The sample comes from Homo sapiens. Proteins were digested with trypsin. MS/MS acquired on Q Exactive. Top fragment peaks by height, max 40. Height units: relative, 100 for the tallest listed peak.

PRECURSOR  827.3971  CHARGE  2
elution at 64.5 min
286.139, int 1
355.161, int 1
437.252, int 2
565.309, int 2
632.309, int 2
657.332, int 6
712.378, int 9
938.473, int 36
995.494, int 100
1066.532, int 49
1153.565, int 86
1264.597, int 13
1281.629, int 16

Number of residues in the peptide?
Residues: 15.

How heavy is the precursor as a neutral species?
Subtract 1.00728 from the m/z and multiply the result by 2: 1652.780 Da.

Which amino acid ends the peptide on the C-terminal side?
That is arginine (R).

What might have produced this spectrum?
IDGSQSAGPEFQYVR
How sure: firm

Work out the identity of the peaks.
286.14 -> b3, 355.16 -> b4-H2O, 437.25 -> y3, 565.31 -> y4, 632.31 -> y11-H2O(2+), 712.38 -> y5, 938.47 -> y7, 995.49 -> y8, 1066.53 -> y9, 1153.57 -> y10, 1264.60 -> y11-NH3, 1281.63 -> y11

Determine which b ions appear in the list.
b3.

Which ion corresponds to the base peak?
The peak at m/z 995.494 is the ion y8, which here means the last 8 residues (GPEFQYVR), charge 1+.

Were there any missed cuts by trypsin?
No.